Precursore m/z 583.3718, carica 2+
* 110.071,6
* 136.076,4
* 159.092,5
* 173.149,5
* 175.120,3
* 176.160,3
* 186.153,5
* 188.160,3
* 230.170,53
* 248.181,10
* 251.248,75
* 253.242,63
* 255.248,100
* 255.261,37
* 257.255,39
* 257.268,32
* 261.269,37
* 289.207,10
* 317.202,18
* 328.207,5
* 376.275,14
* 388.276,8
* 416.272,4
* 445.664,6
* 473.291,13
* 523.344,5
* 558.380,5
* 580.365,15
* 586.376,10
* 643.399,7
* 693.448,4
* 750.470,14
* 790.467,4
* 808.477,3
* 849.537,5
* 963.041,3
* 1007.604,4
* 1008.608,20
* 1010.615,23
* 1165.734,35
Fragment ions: {"376.28": "y1 +K[+229.1629]", "523.34": "y2 +F", "580.37": "y3 +G", "693.45": "y4 +L", "750.47": "y5 +G", "849.54": "y6 +V", "317.20": "b1 +[+229.1629]-S", "416.27": "b2 +V", "473.29": "b3 +G", "586.38": "b4 +L", "643.40": "b5 +G", "790.47": "b6 +F", "289.21": "a1", "388.28": "a2", "558.38": "a4", "1165.73": "prec", "230.17": "cleaved tag"}
Candidate: [+229.1629]-SVGLGFK[+229.1629] (confident, 99%)
Mods: a TMT 6/10/11-plex tag on the N-terminus and a TMT 6/10/11-plex tag on K7 | Backbone bonds with an ion: 6 of 6

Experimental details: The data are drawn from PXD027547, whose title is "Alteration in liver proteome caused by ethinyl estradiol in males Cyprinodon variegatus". The material is from Cyprinodon variegatus. Proteolytic enzyme: trypsin. Source instrument: LTQ Orbitrap Elite.